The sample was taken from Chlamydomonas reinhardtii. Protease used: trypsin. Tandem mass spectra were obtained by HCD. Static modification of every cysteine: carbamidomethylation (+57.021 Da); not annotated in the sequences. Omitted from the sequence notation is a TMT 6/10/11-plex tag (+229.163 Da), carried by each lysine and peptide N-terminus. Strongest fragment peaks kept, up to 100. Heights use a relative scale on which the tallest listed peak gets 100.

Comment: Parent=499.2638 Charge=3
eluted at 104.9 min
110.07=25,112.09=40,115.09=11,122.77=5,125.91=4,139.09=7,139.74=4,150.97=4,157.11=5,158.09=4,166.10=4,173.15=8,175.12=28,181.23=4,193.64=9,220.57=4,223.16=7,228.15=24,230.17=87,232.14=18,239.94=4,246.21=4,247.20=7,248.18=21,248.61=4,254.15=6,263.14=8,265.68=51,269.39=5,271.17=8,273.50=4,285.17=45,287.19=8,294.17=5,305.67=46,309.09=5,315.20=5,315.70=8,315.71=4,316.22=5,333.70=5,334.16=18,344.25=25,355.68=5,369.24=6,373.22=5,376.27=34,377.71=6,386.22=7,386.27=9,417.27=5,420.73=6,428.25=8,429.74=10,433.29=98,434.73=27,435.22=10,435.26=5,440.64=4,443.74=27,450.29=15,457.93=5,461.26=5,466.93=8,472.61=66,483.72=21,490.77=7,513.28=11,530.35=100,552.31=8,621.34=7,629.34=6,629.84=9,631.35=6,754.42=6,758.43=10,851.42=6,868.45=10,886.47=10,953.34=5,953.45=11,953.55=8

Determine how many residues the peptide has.
A total of 10 residues.

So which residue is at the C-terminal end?
That is lysine (K).

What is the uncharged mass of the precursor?
1494.770 Da, obtained as 3 × (m/z − 1.00728).

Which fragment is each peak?
- 112.09: imm R-NH3
- 193.64: b1^2
- 228.15: b2-H3PO4^2
- 230.17: intact tag
- 265.68: y3^2
- 285.17: b3-H3PO4^2
- 334.16: b3^2
- 376.27: y1
- 377.71: b6-H3PO4^2
- 386.27: b1
- 433.29: y2
- 434.73: b7-H3PO4^2
- 483.72: b7^2
- 530.35: y3
- 754.42: b6-H3PO4
- 758.43: y6
- 868.45: b7-H3PO4

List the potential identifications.
  RS(ph)NAGGNPGK (confidence 0.99)

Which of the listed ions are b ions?
b1, b3 and b7.

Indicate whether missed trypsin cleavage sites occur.
1; cleavage was missed after R1.

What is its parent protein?
Nudix hydrolase domain-containing protein (CHLRE_12g551800v5, A0A2K3D649), residues 28 to 37.